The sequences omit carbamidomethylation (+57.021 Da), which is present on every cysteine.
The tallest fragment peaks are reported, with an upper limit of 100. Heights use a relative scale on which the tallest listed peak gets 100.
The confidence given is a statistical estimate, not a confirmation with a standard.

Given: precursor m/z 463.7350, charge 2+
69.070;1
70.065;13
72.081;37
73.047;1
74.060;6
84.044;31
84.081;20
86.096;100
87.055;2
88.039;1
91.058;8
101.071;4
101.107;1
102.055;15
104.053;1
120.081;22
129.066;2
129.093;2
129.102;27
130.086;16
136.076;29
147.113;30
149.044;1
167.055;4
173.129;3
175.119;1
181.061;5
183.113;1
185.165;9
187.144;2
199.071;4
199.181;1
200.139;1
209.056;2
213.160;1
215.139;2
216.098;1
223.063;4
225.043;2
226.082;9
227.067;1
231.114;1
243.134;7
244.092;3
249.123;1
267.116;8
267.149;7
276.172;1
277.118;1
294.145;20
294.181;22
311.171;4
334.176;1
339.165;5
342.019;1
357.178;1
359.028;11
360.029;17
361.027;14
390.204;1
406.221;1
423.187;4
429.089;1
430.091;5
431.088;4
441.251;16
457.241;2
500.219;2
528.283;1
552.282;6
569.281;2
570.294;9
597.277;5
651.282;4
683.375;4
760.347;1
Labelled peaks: 84.044 [immonium E-H2O] | 84.081 [immonium K-NH3] | 86.096 [immonium L/I] | 87.055 [immonium N] | 101.107 [immonium K] | 102.055 [a1] | 120.081 [immonium F] | 129.102 [y1-H2O] | 130.086 [y1-NH3] | 147.113 [y1] | 215.139 [LE-CO internal] | 216.098 [a2] | 226.082 [b2-H2O] | 227.067 [b2-NH3] | 243.134 [LE internal] | 244.092 [b2] | 249.123 [EF-CO internal] | 276.172 [y2-H2O] | 277.118 [EF internal] | 294.181 [y2] | 339.165 [b3-H2O] | 357.178 [b3] | 390.204 [y6-H2O++] | 441.251 [y3] | 552.282 [y4-H2O] | 570.294 [y4] | 683.375 [y5]
ID: ENLEFFK - 99%
PTMs: none
Formula: C44H63N9O13
Calculated mass: 925.4545 Da
Precursor mass error: +1.0 ppm
Bond coverage: 5 of 6
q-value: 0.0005
Organism: Helicobacter pylori
Stretches of unproven order: E1-N2

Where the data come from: Sample details: organism: Helicobacter pylori. The sample was digested using trypsin.